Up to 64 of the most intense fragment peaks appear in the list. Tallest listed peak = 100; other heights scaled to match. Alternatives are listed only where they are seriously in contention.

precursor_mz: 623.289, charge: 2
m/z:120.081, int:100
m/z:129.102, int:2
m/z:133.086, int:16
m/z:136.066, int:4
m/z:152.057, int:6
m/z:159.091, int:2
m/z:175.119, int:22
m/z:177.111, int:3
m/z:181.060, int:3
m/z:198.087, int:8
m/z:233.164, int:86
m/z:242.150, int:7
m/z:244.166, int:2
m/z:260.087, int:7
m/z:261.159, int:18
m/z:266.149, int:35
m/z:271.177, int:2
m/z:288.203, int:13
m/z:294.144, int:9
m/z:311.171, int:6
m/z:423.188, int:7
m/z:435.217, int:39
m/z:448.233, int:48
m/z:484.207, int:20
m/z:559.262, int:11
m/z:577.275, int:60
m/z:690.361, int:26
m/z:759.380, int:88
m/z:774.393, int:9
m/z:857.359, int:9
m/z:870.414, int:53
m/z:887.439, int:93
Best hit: FLQS[Phospho]LEC[Carbamidomethyl]LR
Reliability: secure, 99%
Chemical formula: C51H85N14O18PS
Theoretical neutral mass: 1244.5625 Da
Explained intensity: 74%
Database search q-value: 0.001
Measured neutral mass: 1244.563 Da
Residues whose order the peaks leave open: F1-L2
Marked peaks: imm. F 120.081, y1 175.119, a2 233.164, int. LQ 242.150, b2 261.159, y2-NH3 271.177, y2 288.203, y3 448.233, y7-H2O++ 484.207, y4-H2O 559.262, y4 577.275, y5 690.361, y6-H3PO4 759.380, y6 857.359, y7-H3PO4 887.439

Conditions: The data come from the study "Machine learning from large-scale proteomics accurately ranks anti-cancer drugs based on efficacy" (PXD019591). The sample under study is from Homo sapiens. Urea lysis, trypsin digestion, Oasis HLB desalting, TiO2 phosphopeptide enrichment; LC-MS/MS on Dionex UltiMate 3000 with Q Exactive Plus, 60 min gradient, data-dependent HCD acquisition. Recorded for this sample: material: cancer cell line. The proteins were cleaved with trypsin. Spectrometer: Q Exactive Plus.